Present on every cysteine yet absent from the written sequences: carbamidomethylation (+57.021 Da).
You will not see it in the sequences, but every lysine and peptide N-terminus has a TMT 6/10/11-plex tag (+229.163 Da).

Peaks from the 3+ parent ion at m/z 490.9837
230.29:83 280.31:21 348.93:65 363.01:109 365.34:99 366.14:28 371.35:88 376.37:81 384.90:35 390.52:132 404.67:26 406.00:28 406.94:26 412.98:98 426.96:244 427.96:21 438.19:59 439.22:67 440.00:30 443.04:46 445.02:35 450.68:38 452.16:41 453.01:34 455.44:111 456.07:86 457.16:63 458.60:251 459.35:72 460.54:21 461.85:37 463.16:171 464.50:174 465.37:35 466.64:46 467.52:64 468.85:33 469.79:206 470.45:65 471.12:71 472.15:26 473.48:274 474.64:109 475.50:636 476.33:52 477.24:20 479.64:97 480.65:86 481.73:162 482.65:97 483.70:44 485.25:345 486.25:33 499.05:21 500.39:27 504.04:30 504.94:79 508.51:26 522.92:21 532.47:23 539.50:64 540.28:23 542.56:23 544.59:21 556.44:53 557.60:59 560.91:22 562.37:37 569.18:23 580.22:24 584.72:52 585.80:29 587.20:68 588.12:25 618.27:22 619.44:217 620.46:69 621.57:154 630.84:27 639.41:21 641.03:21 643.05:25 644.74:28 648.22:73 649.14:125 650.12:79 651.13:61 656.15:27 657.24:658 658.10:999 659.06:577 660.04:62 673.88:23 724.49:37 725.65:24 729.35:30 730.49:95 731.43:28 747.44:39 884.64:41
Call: KHQGVSK 99%
Modified residues: only the fixed ones | Error: +0.4 ppm | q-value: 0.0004 | Protein: Anillin (ANLN, Q9NQW6) | Species: Homo sapiens | Precursor neutral mass: 1469.929 Da | Residues whose order the peaks leave open: K1-H2
Interpreted peaks:
- y1, 376.37
- y2, 463.16
- y3, 562.37
- y4, 619.44
- y5, 747.44
- b2, 724.49
- b2^2+, 363.01
- b3^2+, 426.96
- b4^2+, 455.44
- y5-H2O^2+, 365.34
- precursor-H2O^3+, 485.25
- y4 13C, 620.46

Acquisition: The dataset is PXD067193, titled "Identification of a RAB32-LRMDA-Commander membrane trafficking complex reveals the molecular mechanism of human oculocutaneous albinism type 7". Source organism: Homo sapiens. Sample details: material: GFP-trap pulldown from cultured cells; treatment: GFP-trap pull-down; method: TMT 10plex, high-pH fractionated, SPS-MS3, Proteome Discoverer result file. Digest: trypsin. The method of fragmentation was CID. Fragments were measured at unit resolution, so match them within 0.5 m/z.